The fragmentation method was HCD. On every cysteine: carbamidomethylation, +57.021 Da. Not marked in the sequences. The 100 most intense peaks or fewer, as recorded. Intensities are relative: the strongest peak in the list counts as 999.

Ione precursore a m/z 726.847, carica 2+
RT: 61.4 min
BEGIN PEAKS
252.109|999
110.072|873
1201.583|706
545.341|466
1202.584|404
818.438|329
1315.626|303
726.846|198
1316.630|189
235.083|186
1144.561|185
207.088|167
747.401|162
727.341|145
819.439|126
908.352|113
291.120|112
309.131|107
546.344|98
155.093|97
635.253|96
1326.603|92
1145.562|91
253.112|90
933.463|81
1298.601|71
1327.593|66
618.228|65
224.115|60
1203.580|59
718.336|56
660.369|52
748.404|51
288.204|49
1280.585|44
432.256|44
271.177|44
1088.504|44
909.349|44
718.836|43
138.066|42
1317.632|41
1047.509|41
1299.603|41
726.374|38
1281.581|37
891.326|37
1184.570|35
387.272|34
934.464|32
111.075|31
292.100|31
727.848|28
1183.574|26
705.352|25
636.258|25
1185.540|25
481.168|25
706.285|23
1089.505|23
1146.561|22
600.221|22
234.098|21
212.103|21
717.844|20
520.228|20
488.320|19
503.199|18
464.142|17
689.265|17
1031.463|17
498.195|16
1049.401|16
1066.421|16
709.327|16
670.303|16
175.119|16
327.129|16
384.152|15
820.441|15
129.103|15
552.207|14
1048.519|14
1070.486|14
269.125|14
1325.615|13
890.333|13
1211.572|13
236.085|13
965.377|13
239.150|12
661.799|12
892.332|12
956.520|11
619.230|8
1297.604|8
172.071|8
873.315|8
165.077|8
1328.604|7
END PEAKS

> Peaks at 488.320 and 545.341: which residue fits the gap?
The step is 57.021; glycine (G) has residue mass 57.021 and matches it.

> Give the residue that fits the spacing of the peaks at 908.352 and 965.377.
The spacing of 57.025 matches glycine (G), whose residue mass is 57.021.

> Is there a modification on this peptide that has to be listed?
No modifications to list.

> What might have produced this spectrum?
HNGPNDASDGTVRL
Probability correct: 99%

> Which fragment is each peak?
288.20 [y2], 387.27 [y3], 488.32 [y4], 545.34 [y5], 660.37 [y6], 747.40 [y7], 818.44 [y8], 933.46 [y9], 1047.51 [y10], 1144.56 [y11], 1201.58 [y12], 1315.63 [y13], 252.11 [b2], 309.13 [b3], 520.23 [b5], 635.25 [b6], 706.29 [b7], 908.35 [b9], 965.38 [b10], 1066.42 [b11], 271.18 [y2-NH3], 1183.57 [y12-H2O], 1297.60 [y13-H2O], 1298.60 [y13-NH3], 234.10 [b2-H2O], 235.08 [b2-NH3], 291.12 [b3-H2O], 503.20 [b5-NH3], 618.23 [b6-NH3], 689.27 [b7-NH3], 890.33 [b9-H2O], 891.33 [b9-NH3], 1049.40 [b11-NH3], 224.12 [a2], 717.84 [parent-H2O++], 718.34 [parent-NH3++], 726.85 [parent++], 172.07 [internal NG], 212.10 [internal PN], 269.13 [internal NGP], 327.13 [internal PND], 384.15 [internal GPND], 110.07 [immonium H], 111.08 [immonium H isotope], 236.09 [b2-NH3 isotope], 253.11 [b2 isotope], 546.34 [y5 isotope], 619.23 [b6-NH3 isotope], 636.26 [b6 isotope], 718.84 [parent-NH3++ isotope], 727.34 [parent++ isotope], 727.85 [parent++ 2nd isotope], 748.40 [y7 isotope], 819.44 [y8 isotope], 820.44 [y8 2nd isotope], 892.33 [b9-NH3 isotope], 909.35 [b9 isotope], 934.46 [y9 isotope], 1048.52 [y10 isotope], 1145.56 [y11 isotope], 1146.56 [y11 2nd isotope], 1184.57 [y12-H2O isotope], 1202.58 [y12 isotope], 1203.58 [y12 2nd isotope], 1299.60 [y13-NH3 isotope], 1316.63 [y13 isotope], 1317.63 [y13 2nd isotope]

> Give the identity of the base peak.
You are looking at b2 at m/z 252.109, which corresponds to the first 2 residues (HN), charge 1+.

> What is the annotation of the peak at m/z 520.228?
mz=520.228; ion=b5; description=the first 5 residues (HNGPN), charge 1+

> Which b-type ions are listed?
b2, b3, b5, b6, b7, b9, b10 and b11.

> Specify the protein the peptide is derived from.
Heterogeneous nuclear ribonucleoprotein H3 (HNRNPH3, P31942), residues 7 to 20.